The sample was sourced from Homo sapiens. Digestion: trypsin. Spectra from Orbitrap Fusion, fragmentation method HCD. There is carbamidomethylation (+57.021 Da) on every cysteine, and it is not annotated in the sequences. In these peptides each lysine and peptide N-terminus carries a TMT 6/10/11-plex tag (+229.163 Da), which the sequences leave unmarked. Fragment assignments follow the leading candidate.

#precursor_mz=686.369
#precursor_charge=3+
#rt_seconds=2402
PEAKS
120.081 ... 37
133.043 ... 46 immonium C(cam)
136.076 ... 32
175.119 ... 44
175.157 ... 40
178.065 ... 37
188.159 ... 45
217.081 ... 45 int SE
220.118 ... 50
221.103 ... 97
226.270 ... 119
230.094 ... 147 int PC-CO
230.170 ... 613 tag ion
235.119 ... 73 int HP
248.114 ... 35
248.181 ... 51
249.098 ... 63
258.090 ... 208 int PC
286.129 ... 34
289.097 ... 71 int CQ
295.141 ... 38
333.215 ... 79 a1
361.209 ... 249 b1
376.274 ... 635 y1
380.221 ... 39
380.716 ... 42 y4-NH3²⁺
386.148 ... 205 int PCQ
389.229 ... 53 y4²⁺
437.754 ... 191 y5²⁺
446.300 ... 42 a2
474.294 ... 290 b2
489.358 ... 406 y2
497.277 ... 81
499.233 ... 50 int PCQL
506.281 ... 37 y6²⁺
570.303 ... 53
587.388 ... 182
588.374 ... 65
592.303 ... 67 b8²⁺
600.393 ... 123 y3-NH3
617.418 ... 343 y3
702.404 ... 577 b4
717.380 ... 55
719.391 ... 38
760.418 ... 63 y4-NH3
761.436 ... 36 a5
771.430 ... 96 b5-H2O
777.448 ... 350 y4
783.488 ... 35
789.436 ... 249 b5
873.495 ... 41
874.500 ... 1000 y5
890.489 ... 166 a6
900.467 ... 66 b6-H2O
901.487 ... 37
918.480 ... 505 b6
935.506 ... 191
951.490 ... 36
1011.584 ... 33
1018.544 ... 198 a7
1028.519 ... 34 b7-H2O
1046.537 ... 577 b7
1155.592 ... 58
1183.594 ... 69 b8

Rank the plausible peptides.
MLLDSEQHPCQLK
Confidence in the match: confident

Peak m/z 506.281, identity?
The peak at m/z 506.281 is assigned to y6²⁺, which represents the last 6 residues (HPCQLK), charge 2+.

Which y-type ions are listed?
y1, y2, y3, y4, y5 and y6.